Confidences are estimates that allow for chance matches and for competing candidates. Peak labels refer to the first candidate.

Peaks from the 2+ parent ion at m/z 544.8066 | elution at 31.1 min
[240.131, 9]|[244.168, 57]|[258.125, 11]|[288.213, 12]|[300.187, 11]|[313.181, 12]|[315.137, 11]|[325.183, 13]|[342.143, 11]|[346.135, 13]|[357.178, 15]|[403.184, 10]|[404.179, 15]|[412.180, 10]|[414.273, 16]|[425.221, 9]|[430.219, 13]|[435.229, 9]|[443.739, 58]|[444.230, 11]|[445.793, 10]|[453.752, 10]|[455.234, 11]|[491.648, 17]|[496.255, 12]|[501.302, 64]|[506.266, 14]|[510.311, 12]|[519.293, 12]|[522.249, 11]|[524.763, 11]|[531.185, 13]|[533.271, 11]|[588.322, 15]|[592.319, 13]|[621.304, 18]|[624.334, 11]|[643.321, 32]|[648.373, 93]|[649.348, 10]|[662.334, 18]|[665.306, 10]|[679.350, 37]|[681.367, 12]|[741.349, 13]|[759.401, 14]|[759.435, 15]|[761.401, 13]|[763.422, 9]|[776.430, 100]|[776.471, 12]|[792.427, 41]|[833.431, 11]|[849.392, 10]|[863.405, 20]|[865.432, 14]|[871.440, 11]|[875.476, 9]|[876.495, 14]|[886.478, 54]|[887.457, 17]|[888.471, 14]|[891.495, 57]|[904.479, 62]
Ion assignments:
244.168,y2
414.273,y4
501.302,y5
648.373,y6
776.430,y7
904.479,y8
588.322,b5
759.401,y7-NH3
886.478,y8-H2O
887.457,y8-NH3
443.739,y8-H2O++
444.230,y8-NH3++
Best hit: ALQQFSGLPK (very strong)
Molecular formula: C50H81N13O14
Theoretical neutral mass: 1087.6026 Da
Error: -3.6 ppm
Explained intensity: 43%
Organism: Caulobacter vibrioides
Observed mass: 1087.599 Da
Specificity: one end was not made by the enzyme

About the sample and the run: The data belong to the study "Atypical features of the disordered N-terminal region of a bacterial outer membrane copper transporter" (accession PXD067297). Sample species: Caulobacter vibrioides NA1000. The protease used was trypsin. Instrument = timsTOF Pro.